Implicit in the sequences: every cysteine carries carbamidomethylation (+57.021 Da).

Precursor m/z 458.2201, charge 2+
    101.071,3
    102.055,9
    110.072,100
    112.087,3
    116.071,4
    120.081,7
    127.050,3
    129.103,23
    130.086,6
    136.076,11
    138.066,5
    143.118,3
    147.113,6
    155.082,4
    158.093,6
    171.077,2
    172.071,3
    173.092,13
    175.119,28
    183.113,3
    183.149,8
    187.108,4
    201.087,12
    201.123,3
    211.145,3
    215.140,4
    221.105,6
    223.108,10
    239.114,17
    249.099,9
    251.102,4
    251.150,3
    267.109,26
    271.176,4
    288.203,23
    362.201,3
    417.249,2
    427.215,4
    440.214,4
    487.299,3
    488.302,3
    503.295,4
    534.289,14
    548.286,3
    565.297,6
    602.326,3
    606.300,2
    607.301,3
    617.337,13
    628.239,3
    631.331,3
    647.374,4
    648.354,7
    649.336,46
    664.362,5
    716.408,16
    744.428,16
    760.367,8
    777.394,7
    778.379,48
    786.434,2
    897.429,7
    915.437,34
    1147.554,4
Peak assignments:
102.055: E immonium
110.072: H immonium
112.087: R-NH3 immonium
158.093: y1-NH3
175.119: y1
239.114: a2
249.099: b2-H2O
267.109: b2
271.176: y2-NH3
288.203: y2
417.249: y3
548.286: y4
628.239: b5
649.336: y5
760.367: y6-H2O
778.379: y6
915.437: precursor
Peptide: HETMQ[Deamidated]LR 99%
Modified residues: deamidation on Q5; Monoisotopic mass: 914.4280 Da; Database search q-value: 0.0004; From protein: Kinesin-like protein (Tb10.61.1750, Q388B7); Position in protein: 316-322; Protein's organism: Trypanosoma brucei; Observed mass: 914.426 Da; Residues whose order the peaks leave open: none

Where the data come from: Sample species: Trypanosoma brucei. Sample details: material: cells; time: bloodstream form. Protein cleavage by trypsin. Which instrument? Q Exactive. Fragment m/z values are singly charged equivalents where a charge could be assigned, and as recorded otherwise.